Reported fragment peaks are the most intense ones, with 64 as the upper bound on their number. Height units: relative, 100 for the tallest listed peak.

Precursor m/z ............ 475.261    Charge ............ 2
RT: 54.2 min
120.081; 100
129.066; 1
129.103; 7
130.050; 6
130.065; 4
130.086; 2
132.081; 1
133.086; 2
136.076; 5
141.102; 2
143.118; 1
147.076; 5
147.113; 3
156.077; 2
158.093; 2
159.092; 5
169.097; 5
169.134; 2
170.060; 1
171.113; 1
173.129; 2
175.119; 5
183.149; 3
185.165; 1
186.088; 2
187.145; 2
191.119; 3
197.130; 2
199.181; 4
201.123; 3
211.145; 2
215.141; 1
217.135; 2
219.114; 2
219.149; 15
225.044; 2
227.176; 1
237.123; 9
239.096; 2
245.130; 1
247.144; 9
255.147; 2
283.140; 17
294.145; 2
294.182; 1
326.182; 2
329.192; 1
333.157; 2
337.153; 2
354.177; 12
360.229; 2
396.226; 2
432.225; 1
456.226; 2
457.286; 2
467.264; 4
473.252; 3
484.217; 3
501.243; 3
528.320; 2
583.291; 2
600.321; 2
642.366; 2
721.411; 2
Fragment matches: 237.123 y2 | 247.144 b2 | 360.229 b3 | 457.286 b4 | 528.320 b5 | 642.366 b6 | 219.114 y2-H2O | 219.149 a2 | 141.102 internal PA-CO | 158.093 internal AN-CO | 169.097 internal PA | 183.149 internal LP-CO | 186.088 internal AN | 211.145 internal LP | 283.140 internal PAN | 333.157 internal NAF | 354.177 internal PANA | 396.226 internal LPAN | 120.081 immonium F
Proposed sequence: FVLPANAFA
Confidence: 0.70
Measured neutral mass: 948.507 Da

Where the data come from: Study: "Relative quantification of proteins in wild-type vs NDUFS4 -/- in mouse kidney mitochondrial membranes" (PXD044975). organism=Mus musculus. Digestion enzyme: trypsin. MS2 spectra: HCD, acquired on Q Exactive HF.